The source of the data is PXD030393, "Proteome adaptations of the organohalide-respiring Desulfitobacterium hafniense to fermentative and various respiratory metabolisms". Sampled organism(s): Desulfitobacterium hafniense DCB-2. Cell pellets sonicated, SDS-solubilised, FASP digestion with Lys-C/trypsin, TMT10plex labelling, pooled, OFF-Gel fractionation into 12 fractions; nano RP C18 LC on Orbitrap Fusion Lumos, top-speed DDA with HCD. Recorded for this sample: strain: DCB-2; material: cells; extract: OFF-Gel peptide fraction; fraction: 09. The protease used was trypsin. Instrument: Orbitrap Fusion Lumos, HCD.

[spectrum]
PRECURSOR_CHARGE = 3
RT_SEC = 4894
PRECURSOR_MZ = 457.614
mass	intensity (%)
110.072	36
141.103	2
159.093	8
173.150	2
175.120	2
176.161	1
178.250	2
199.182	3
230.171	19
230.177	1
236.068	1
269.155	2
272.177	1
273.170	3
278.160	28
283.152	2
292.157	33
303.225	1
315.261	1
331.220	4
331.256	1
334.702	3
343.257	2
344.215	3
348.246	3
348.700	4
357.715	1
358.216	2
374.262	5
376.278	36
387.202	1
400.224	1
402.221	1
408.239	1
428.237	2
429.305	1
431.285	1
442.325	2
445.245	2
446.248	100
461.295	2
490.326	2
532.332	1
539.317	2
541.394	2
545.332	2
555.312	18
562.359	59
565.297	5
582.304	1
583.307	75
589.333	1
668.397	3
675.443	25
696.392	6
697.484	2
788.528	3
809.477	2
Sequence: (tmt)-TDHLLWK(tmt) 99%
Formula: C59[13C]8H105N13[15N]2O15
Monoisotopic mass: 1369.8124 Da
Share of listed intensity explained: 83%
Cleavages seen: 6 of 6
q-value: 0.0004
Species: Desulfitobacterium hafniense
Measured neutral mass: 1369.820 Da
Fragment ions: b2 = 446.248, b3 = 583.307, y2 = 562.359, y1 = 376.278, H immonium = 110.072, b3++ = 292.157, y3 = 675.443, tag ion = 230.171, a3 = 555.312, W immonium = 159.093, b4 = 696.392, b3-H2O = 565.297, b1 = 331.220, b4++ = 348.700, a4 = 668.397, y2-NH3++ = 273.170, y4 = 788.528, y2-NH3 = 545.332, b3-H2O++ = 283.152, b5 = 809.477, b2-H2O = 428.237, a1 = 303.225